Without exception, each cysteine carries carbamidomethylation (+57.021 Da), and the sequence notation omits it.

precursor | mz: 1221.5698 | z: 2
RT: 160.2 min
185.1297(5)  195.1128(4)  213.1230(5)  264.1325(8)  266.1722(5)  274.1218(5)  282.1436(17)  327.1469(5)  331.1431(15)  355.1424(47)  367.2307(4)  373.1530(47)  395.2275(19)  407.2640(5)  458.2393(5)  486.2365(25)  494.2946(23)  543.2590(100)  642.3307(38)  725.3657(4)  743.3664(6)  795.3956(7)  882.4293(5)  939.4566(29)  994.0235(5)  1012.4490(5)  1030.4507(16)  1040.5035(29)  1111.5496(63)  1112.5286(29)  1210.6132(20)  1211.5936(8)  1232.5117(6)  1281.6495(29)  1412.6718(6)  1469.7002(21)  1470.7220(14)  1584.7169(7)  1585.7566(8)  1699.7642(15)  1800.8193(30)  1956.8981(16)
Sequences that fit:
* (+26)-VSCLGVTDDGMAVATGSWDSFLK, probability 90%
Error: +0.3 ppm
Matched intensity: 84%
Cleavages seen: 18 of 22
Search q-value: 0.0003
Interpreted peaks: a_2 = 185.1297 | b_2-H2O = 195.1128 | b_2 = 213.1230 | internal-CL = 274.1218 | internal-CLG = 331.1431 | b_3-H2O = 355.1424 | b_3 = 373.1530 | y_3 = 407.2640 | a_4 = 458.2393 | b_4 = 486.2365 | y_4 = 494.2946 | b_5 = 543.2590 | b_6 = 642.3307 | b_7-H2O = 725.3657 | b_7 = 743.3664 | y_6 = 795.3956 | y_7 = 882.4293 | y_8 = 939.4566 | b_10-H2O = 1012.4490 | b_10 = 1030.4507 | y_9 = 1040.5035 | y_10 = 1111.5496 | y_11 = 1210.6132 | b_12 = 1232.5117 | y_12 = 1281.6495 | y_13 = 1412.6718 | y_14 = 1469.7002 | y_15 = 1584.7169 | y_16 = 1699.7642 | y_17 = 1800.8193 | y_19 = 1956.8981

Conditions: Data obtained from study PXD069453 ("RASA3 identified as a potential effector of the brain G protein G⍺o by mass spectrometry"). The sample material stems from Mus musculus. The sample: material: whole brain lysate immunoprecipitate; treatment: anti-Gαo IP, GDP; dose: 100 µM nucleotide; extract: gel plug in-gel tryptic digest. Proteins were digested with trypsin. Run on Q Exactive Plus.